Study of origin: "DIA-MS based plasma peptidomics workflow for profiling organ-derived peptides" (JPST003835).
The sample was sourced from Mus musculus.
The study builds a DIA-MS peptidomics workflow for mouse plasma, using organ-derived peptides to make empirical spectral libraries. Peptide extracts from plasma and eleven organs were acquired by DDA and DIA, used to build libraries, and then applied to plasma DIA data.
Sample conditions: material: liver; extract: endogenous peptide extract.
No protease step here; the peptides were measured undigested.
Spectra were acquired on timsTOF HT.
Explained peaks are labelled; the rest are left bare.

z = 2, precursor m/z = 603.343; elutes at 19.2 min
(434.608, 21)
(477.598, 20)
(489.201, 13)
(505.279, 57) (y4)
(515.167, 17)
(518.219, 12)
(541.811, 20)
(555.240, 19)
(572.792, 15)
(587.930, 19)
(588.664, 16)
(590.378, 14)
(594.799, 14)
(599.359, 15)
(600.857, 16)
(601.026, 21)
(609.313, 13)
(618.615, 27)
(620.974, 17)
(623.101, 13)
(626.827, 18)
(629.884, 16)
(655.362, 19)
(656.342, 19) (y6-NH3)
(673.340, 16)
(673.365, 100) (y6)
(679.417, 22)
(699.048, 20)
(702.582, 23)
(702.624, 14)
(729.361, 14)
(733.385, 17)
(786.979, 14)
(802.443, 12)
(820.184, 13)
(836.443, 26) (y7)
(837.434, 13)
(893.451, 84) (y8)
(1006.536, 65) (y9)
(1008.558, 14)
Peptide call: AKIGYPAPNFK (almost certain)
Modifications: none | Molecular formula: C58H88N14O14 | Calculated mass: 1204.6604 Da | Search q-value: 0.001 | From protein: Peroxiredoxin-1 (Prdx1, P35700) | Protein positions: 6-16 | Observed mass: 1204.671 Da | Residues the ladder does not order: A1-K2, P6-A7, P8-K11